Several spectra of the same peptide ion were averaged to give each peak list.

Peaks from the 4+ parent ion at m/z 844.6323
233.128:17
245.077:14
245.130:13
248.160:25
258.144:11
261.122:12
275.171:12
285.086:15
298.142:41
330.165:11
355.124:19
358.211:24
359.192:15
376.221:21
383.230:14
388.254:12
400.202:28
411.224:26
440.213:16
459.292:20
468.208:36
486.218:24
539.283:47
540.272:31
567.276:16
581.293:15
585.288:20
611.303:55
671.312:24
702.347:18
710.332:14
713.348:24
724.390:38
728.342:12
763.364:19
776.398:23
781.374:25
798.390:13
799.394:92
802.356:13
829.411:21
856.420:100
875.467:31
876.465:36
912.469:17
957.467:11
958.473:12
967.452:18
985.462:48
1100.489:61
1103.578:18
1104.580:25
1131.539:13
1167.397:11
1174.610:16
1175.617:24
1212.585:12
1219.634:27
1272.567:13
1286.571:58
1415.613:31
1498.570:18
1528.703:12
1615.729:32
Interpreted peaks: 248.160 is y(2) +TK; 376.221 is y(3) +Q; 539.283 is y(4) +Y; 702.347 is y(5) +Y; 400.202 is y(6)++ +P; 856.420 is y(7) +G; 985.462 is y(8) +E; 1100.489 is y(9) +D; 1286.571 is y(10) +W; 1415.613 is y(11) +E; 1528.703 is y(12) +L; 1615.729 is y(13) +S; 486.218 is b(5); 728.342 is b(7) +IE; 912.469 is b(9) +AI; 358.211 is y(3)-H2O; 359.192 is y(3)-NH3; 967.452 is y(8)-H2O; 468.208 is b(5)-H2O; 581.293 is b(6)-H2O; 710.332 is b(7)-H2O; 781.374 is b(8)-H2O; 258.144 is a(3); 233.128 is int(PY-CO); 245.077 is int(DE); 245.130 is int(IM); 261.122 is int(PY); 298.142 is int(PEA); 330.165 is int(SLE); 411.224 is int(PEAI); 540.272 is int(PEAIE); 611.303 is int(PEAIEA)
Candidate: STPEAIEAIMDGMN[Deamidated]WLSLEWDEGPYYQTK
ID confidence: 99%
Alternative assignments: none
Mods: deamidation on N14 | Monoisotopic mass: 3374.4999 Da | Protein: Glutamate--tRNA ligase (gltX, P04805) | Organism: Escherichia coli

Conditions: Sample origin: Escherichia coli. MS2 fragmentation method: HCD.